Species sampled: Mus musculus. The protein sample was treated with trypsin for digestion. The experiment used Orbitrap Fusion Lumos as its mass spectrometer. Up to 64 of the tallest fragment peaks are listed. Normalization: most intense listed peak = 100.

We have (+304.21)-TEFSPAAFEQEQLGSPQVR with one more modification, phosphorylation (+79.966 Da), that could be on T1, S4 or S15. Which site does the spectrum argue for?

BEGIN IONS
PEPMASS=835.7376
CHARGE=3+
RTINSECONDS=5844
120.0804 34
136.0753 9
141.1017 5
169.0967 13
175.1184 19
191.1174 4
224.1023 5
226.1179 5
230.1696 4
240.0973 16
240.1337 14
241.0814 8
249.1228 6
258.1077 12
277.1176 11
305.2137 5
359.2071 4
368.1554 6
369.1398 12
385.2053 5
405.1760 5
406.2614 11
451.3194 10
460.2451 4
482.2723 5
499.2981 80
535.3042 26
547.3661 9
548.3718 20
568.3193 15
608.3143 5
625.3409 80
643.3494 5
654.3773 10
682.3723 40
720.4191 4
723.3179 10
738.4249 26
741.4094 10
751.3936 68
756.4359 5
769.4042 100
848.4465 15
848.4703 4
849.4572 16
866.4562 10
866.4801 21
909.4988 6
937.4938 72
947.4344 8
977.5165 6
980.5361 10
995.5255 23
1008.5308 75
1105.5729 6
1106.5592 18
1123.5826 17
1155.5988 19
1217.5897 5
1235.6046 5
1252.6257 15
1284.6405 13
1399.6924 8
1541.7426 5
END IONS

The site turns out to be S15: (+304.21)-TEFSPAAFEQEQLGS(+79.97)PQVR. What is seen for b(4) at 769.4042, b(6) at 937.4938 and b(7) at 1008.5308 fits S15 and does not fit S4. The observation of b(4) at 769.4042, b(6) at 937.4938 and b(7) at 1008.5308 is consistent with S15 and inconsistent with T1.

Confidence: 99%
Marked peaks: immonium F (120.0804), int. PA-28 (141.1017), int. PA (169.0967), y(1) (175.1184), int. PQ (226.1179), int. EQ-18 (240.0973), int. PAA (240.1337), int. EF-28 (249.1228), int. EQ (258.1077), int. EF (277.1176), intact tag (305.2137), int. FEQ (405.1760), b(1) (406.2614), y(4)-17 (482.2723), y(4) (499.2981), b(2) (535.3042), y(5)-98 (568.3193), y(6)-98 (625.3409), a(3) (654.3773), b(3) (682.3723), y(6) (723.3179), y(7)-98 (738.4249), a(4) (741.4094), b(4)-18 (751.3936), b(4) (769.4042), b(5)-18 (848.4465), b(5)-18 13C (849.4572), b(5) (866.4562), y(8)-98 (866.4801), a(6) (909.4988), b(6) (937.4938), y(8)-17 (947.4344), a(7) (980.5361), y(9)-98 (995.5255), b(7) (1008.5308), y(10)-98 (1123.5826), b(8) (1155.5988), y(11)-98 (1252.6257), b(9) (1284.6405), y(12)-98 (1399.6924), b(11) (1541.7426)